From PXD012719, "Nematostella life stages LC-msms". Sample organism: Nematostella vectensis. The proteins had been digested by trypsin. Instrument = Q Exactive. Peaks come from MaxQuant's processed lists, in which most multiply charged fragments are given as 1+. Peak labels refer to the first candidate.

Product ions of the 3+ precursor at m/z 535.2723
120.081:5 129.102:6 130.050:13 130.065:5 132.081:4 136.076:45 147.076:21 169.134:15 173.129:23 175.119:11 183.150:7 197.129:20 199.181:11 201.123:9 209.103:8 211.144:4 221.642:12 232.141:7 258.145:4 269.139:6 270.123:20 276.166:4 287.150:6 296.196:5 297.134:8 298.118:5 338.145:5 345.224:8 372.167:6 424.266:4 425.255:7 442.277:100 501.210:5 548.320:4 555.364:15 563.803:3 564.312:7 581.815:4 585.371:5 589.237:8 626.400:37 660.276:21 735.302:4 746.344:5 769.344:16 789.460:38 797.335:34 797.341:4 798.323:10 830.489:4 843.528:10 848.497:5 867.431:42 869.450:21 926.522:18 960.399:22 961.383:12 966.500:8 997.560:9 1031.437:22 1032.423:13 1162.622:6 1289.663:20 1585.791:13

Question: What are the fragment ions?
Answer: [(175.119, "y1 +R"), (232.141, "y2 +G"), (345.224, "y3 +I"), (442.277, "y4 +P"), (221.642, "y4++"), (555.364, "y5 +I"), (626.400, "y6 +A"), (789.460, "y7 +Y"), (926.522, "y8 +H"), (997.560, "y9 +A"), (563.803, "y10++ +E"), (1289.663, "y11 +Y"), (424.266, "y4-H2O"), (425.255, "y4-NH3"), (297.134, "b2-H2O"), (298.118, "b2-NH3"), (589.237, "b4-H2O"), (660.276, "b5-H2O"), (797.335, "b6-H2O"), (798.323, "b6-NH3"), (960.399, "b7-H2O"), (961.383, "b7-NH3"), (1031.437, "b8-H2O"), (1032.423, "b8-NH3"), (287.150, "a2"), (183.150, "IP-CO internal"), (209.103, "AH internal"), (211.144, "IP internal"), (338.145, "EAH internal"), (372.167, "AHY internal"), (501.210, "YEAH internal"), (136.076, "imm. Y")]

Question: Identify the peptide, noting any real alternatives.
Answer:
1) QWYEAHYAIPIGR - 99%